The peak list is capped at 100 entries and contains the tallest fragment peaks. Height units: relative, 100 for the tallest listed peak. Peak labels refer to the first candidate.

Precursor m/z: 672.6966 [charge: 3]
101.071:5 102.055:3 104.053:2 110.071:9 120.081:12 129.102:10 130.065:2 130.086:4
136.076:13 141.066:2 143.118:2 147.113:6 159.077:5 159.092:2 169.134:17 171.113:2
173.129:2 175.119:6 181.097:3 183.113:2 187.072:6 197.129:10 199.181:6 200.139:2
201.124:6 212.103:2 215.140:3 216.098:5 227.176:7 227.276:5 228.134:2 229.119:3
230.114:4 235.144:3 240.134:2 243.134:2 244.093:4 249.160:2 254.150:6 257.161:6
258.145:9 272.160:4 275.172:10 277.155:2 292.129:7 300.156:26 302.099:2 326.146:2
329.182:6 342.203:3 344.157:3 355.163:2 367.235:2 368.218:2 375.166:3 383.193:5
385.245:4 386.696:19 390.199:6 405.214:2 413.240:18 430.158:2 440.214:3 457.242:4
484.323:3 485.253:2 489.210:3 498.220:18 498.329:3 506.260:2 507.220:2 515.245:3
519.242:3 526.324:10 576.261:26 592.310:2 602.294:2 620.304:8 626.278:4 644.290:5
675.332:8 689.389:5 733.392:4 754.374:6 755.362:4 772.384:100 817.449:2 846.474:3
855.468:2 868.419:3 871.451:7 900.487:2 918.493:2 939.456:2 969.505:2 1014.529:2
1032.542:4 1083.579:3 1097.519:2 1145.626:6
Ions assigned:
y(7)	772.38
b(3)	300.16
y(5)	576.26
y(7) 2+	386.70
b(4)	413.24
int PVGED	498.22
int VP-CO	169.13
imm. Y	136.08
b(5)	526.32
y(2)	275.17
y(1)-H2O	129.10
int VP	197.13
y(2)-NH3	258.15
y(6)	675.33
int YQ	292.13
y(8)	871.45
int IL	227.18
y(7)-H2O	754.37
b(10)	1145.63
b(2)	187.07
int IL-CO	199.18
y(3)	390.20
int PVG	254.15
y(2)-H2O	257.16
int TNL	329.18
int DI-CO	201.12
y(1)	147.11
imm. Q	101.07
int TN	216.10
b(6)	689.39
int PVGE	383.19
a(2)	159.08
a(4)	385.25
a(3)	272.16
y(7)-NH3	755.36
int PVGEDQ	626.28
int QTNL	457.24
b(9)	1032.54
int DQ	244.09
int QT	230.11
y(1)-NH3	130.09
a(5)	498.33
int DI	229.12
int DIL	342.20
y(4)	519.24
imm. E	102.06
int QTN	344.16
int NL-CO	200.14
int YQTN	507.22
int LY	277.16
int LYQT	506.26
int QT-H2O	212.10
int GED	302.10
b(8)-H2O	900.49
int NL	228.13
b(9)-H2O	1014.53
int LY-CO	249.16
int LYQ	405.21
b(8)	918.49
b(7)	817.45
int QTN-H2O	326.15
int GEDQ	430.16
Ranking:
#1 ADILLYQTNLVPVGEDQK (0.99)
Modifications: none; Elemental formula: C90H146N22O30; Calculated monoisotopic mass: 2015.0575 Da; Precursor mass error: +5.2 ppm; Share of listed intensity explained: 80%; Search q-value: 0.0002

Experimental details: The peptides come from proteins digested with trypsin. The fragmentation method was HCD.